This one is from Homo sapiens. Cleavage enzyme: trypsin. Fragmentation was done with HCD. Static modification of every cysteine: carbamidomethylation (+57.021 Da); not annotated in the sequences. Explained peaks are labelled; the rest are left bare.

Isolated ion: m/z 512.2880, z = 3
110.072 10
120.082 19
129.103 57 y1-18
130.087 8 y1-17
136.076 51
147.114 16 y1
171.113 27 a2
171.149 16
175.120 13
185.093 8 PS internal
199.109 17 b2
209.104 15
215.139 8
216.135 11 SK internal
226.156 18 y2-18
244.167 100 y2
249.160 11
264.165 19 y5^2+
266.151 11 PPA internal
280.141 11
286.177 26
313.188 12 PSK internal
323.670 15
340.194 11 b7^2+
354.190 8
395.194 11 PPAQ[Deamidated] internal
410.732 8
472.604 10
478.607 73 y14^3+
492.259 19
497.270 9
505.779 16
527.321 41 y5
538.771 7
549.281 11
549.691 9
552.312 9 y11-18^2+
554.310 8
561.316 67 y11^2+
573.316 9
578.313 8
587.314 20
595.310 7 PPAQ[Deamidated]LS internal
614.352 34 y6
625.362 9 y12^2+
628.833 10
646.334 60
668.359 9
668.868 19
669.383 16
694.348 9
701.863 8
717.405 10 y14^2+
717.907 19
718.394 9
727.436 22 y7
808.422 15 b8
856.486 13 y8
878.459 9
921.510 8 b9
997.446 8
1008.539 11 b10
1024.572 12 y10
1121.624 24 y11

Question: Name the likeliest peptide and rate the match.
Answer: TPSKPPAQ[Deamidated]LSPSVPK
Estimated probability: 99%